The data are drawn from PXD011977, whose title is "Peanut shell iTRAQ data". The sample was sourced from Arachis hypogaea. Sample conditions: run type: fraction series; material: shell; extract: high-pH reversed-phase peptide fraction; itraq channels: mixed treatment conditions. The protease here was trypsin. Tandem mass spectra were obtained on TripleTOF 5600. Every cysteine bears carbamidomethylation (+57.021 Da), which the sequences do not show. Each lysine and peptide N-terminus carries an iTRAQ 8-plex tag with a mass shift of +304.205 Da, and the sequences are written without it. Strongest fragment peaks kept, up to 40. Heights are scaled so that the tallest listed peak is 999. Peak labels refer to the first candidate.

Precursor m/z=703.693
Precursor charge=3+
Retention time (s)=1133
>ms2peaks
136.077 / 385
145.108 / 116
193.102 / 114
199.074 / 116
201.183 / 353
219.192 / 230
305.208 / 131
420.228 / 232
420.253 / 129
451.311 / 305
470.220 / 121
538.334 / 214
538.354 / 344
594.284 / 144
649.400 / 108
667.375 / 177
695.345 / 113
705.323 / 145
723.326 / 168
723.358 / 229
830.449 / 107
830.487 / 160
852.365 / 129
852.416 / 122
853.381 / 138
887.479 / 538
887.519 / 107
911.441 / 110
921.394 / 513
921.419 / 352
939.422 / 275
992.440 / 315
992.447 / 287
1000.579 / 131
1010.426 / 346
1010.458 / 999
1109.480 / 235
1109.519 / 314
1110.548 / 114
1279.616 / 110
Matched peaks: 451.31 is y1, 538.35 is y2, 830.45 is y4, 887.48 is y5, 1000.58 is y6, 723.36 is b4, 939.42 is b6, 1010.46 is b7, 1109.52 is b8, 1279.62 is b10, 705.32 is b4-H2O, 921.42 is b6-H2O, 992.45 is b7-H2O, 136.08 is imm(Y)
ID: DSSEESAVLGYESK
Estimated probability: 0.99
Calculated monoisotopic mass: 2108.0735 Da
Protein match: acetyl-CoA carboxytransferase (accA2, E6Y6R9)
Residues: 635-648
Measured neutral mass: 2108.057 Da
Residues whose order the peaks leave open: D1-E4, E5-S6, Y11-E12